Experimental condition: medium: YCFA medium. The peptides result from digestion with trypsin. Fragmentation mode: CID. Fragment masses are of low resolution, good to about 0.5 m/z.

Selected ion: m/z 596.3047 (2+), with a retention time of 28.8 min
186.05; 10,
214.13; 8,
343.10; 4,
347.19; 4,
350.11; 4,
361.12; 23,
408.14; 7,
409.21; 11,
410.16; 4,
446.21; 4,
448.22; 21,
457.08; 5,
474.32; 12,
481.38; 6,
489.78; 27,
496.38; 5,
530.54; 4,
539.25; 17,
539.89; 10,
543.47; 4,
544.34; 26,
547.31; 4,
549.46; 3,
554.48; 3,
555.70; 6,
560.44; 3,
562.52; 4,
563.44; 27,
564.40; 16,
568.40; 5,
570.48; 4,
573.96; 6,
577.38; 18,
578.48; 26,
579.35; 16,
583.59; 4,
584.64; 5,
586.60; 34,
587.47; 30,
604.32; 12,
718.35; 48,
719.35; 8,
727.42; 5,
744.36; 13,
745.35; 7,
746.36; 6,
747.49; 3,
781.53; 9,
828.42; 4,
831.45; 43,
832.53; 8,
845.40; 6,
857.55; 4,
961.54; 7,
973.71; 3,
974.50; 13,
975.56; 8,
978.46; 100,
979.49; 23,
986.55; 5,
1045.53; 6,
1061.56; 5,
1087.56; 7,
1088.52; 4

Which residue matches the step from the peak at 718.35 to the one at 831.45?
Subtraction gives 113.10, which matches the residue mass of leucine or isoleucine (L/I) (113.08).

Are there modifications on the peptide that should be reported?
Yes, it has oxidation on M3.

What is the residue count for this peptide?
Peptide length = 11 residues.

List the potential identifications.
1. NVM(+15.99)INGVTEAK	0.99

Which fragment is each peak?
186.05 [a2], 214.13 [b2], 343.10 [b3-18], 347.19 [y3], 361.12 [b3], 446.21 [a4], 448.22 [y4], 474.32 [b4], 489.78 [y9(2+)], 539.25 [y10(2+)], 547.31 [y5], 604.32 [y6], 718.35 [y7], 719.35 [y7 isotope], 727.42 [b7-17], 744.36 [b7], 745.35 [b7 isotope], 828.42 [b8-17], 831.45 [y8], 832.53 [y8 isotope], 845.40 [b8], 961.54 [y9-17], 974.50 [b9], 975.56 [b9 isotope], 978.46 [y9], 979.49 [y9 isotope], 1045.53 [b10]

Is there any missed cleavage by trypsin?
None present.

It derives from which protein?
Glucose-1-phosphate adenylyltransferase (glgC, A0A1M5XXM6, Butyrivibrio fibrisolvens), residues 394 to 404.

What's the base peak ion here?
mz=978.46; ion=y9; description=the last 9 residues (MINGVTEAK), charge 1+